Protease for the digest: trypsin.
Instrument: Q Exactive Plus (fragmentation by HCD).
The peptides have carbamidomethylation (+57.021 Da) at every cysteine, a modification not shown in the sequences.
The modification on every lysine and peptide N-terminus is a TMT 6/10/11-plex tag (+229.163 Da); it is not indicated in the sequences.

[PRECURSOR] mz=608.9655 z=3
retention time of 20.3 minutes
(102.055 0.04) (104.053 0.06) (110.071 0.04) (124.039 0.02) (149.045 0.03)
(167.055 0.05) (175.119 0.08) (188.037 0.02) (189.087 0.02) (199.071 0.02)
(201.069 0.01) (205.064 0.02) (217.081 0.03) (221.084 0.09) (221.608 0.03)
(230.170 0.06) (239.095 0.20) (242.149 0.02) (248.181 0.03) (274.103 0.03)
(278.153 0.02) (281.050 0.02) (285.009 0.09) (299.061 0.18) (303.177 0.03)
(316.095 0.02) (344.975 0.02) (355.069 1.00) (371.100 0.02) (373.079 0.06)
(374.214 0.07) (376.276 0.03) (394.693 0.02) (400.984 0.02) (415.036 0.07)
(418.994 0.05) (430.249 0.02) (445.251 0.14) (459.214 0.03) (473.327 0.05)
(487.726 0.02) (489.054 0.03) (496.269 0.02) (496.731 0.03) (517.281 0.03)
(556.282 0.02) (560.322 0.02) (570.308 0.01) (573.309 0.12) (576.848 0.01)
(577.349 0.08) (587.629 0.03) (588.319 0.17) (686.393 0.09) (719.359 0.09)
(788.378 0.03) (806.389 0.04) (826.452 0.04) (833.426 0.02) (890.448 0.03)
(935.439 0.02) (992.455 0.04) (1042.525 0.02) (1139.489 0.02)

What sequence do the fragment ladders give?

Precursor m/z = 608.9655, charge = 3+, neutral mass = 1823.875 Da.

Here is the y series, read from the C-terminus and starting from water plus a proton (19.018):
y1 175.119: +156.101 = R
y2 303.177: +128.058 = Q
y3 374.214: +71.037 = A
y4 445.251: +71.037 = A
y5 573.309: +128.058 = Q
y6 686.393: +113.084 = L/I
y7 833.426: +147.033 = M(+15.99)
y8 890.448: +57.022 = G
The last y ion falls 934.43 short of MH+, which corresponds to a stretch that the mass alone does not identify

b series, reading in from the N-terminus, initial value a proton (1.007):
b2 430.249: +429.242 = perhaps A + E, after taking off the terminal +229.16 (order unknown)
b3 517.281: +87.032 = S
b4 588.319: +71.038 = A
b5 719.359: +131.040 = M
b6 806.389: +87.030 = S
b7 935.439: +129.050 = E
b8 992.455: +57.016 = G
b9 1139.489: +147.034 = M(+15.99)

Partial sequence: [429.242]SAMSEGM[+15.9949]LQAAQR. L = Leu or Ile.

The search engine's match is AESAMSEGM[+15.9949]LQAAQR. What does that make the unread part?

Gap 429.242 -> [+229.1629]-AE (429.243)
The whole peptide comes to 1823.871 Da, against 1823.875 measured.

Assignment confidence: 0.99
Fragment assignments: b4 (588.32), y4 (445.25), y5 (573.31), y6 (686.39), b5 (719.36), y1 (175.12), y3 (374.21), immonium M (104.05), cleaved tag (230.17), b8 (992.46), b6 (806.39), y8-CH4SO (826.45), immonium E (102.06), b3 (517.28), parent-CH4SO+++ (587.63), y8 (890.45), y2 (303.18), b6-H2O (788.38), internal-SEG (274.10), y5-NH3 (556.28), b7 (935.44), y10-CH4SO (1042.53), b2 (430.25), y7 (833.43), a4 (560.32), b9 (1139.49), b4-H2O (570.31)